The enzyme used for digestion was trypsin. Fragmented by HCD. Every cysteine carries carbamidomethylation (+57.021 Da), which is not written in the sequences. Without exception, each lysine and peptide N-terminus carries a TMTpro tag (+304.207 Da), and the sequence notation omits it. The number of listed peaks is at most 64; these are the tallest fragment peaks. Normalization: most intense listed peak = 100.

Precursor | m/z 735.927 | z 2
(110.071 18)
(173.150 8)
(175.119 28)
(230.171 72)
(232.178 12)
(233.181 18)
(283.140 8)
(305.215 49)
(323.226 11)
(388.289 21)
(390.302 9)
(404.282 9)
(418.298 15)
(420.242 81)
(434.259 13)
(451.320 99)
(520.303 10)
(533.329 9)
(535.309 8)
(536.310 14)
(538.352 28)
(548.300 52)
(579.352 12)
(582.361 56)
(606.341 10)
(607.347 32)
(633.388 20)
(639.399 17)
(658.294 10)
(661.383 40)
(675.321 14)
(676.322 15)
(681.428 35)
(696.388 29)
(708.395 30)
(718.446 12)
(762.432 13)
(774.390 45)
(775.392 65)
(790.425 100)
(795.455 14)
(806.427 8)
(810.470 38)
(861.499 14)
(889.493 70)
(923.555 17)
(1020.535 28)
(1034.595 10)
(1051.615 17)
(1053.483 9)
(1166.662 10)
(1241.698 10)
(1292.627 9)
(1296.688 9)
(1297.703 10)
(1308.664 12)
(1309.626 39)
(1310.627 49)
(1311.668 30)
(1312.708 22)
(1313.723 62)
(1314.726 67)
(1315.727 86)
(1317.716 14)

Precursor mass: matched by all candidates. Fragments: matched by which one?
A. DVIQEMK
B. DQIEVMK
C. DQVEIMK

(B)
Counting the matched b and y ions gives 6 for A, 12 for B and 8 for C.

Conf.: 99%
Ions assigned:
- b4, 790.425
- y1, 451.320
- b1, 420.242
- b5, 889.493
- y2, 582.361
- b2, 548.300
- tag ion, 305.215
- b3, 661.383
- y4, 810.470
- y3, 681.428
- b6, 1020.535
- a3, 633.388
- y6, 1051.615
- y5, 923.555
- a5, 861.499
- a4, 762.432
- y6-NH3, 1034.595
- a2, 520.303